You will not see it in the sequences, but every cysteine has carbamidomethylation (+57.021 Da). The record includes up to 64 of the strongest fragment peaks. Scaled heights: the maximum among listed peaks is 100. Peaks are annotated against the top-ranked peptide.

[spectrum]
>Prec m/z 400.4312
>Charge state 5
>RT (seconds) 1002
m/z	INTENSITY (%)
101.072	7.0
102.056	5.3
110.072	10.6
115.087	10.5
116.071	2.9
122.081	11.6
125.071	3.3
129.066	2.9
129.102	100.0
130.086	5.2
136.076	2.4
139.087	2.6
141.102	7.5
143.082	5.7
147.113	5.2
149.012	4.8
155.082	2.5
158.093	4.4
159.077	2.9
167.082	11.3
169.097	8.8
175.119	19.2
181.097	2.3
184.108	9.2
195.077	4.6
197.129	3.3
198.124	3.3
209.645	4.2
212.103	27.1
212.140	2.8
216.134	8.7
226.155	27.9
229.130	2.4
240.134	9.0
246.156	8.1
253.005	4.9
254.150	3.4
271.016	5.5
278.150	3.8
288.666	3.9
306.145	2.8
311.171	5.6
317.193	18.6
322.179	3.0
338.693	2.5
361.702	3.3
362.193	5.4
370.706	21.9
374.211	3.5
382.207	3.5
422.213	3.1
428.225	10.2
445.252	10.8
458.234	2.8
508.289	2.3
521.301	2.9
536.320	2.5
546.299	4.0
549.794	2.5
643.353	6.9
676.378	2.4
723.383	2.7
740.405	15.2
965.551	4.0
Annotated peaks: 212.103 [b2]; 370.706 [y7 2+]; 175.119 [y1]; 317.193 [y3]; 740.405 [y7]; 445.252 [y4]; 428.225 [y4-NH3]; 184.108 [a2]; 240.134 [int(PAA)]; 246.156 [y2]; 101.072 [immonium Q]; 643.353 [y6]; 311.171 [int(PAAA)]; 362.193 [y7-NH3 2+]; 195.077 [b2-NH3]; 158.093 [y1-NH3]; 546.299 [y5]; 965.551 [y9]; 374.211 [b8 2+]; 382.207 [int(PAAAA)]; 361.702 [y7-H2O 2+]; 322.179 [y6 2+]; 521.301 [y16 3+]; 723.383 [y7-NH3]; 536.320 [int(PKPAAA)]; 338.693 [b7 2+]; 229.130 [y2-NH3]; 676.378 [b7]; 508.289 [b11-H2O 2+]
Candidate: PNPKPAAAASKPKPPTQAAR, 0.99
Monoisotopic mass: 1997.1170 Da
Error: +1.3 ppm
Explained intensity: 43%
Cleavages seen: 12 of 19
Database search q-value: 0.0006
Source protein: Uncharacterized protein (BOX15_Mlig007387g1, A0A267EGK1)
Position in protein: 2-21
Taxon: Macrostomum lignano
Order not shown by the fragments: P1-N2, P3-K4, P5-A7, A9-K11, P12-K13

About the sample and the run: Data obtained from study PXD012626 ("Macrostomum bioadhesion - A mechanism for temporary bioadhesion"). The origin of the sample is Macrostomum lignano. The study identifies the proteins behind temporary adhesion in the flatworm Macrostomum lignano. Adhesive footprints from intact and tail-amputated worms, deglycosylated tail tissue, and lectin PNA pull-downs with blocked-lectin controls were analysed by LC-MS/MS after digestion with different proteases. Sample details: strain: DV1. Digestion of the proteins employed trypsin. The instrument was Q Exactive, and the fragmentation method was HCD.